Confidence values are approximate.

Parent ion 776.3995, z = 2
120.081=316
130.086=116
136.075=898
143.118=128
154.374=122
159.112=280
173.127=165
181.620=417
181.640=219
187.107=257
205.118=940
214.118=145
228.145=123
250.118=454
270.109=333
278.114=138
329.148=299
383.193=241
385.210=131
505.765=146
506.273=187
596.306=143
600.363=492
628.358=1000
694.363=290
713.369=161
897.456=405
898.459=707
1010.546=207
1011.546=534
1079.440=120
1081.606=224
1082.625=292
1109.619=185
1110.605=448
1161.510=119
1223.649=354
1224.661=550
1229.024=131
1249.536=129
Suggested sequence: ARFPGVPGDLVNYF
Est. probability: 85%
Modified residues: none
Precursor mass error: -2.4 ppm
Matched intensity: 44%
Bonds covered: 6 of 13
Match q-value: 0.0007
Precursor neutral mass: 1550.784 Da
Specificity: one end was not made by the enzyme
Fragment annotation:
m/z 120.081: imm F
m/z 136.075: imm Y
m/z 228.145: b_2
m/z 270.109: int(PGD)
m/z 329.148: y_2
m/z 383.193: int(PGDL)
m/z 385.210: int(GDLV)
m/z 505.765: b_10^2
m/z 596.306: int(PGDLVN)
m/z 600.363: a_6
m/z 628.358: b_6
m/z 897.456: b_9
m/z 1010.546: b_10
m/z 1081.606: a_11
m/z 1109.619: b_11
m/z 1223.649: b_12

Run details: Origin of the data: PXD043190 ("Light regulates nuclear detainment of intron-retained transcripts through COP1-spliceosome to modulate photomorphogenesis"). The origin of the sample is Arabidopsis thaliana. The sample: genotype: DCS2 overexpression (YFP tag); treatment: immunoprecipitation bait DCS2 (YFP tag). Digestion of the proteins employed trypsin. The spectra come from Orbitrap Fusion, and fragmentation was by HCD.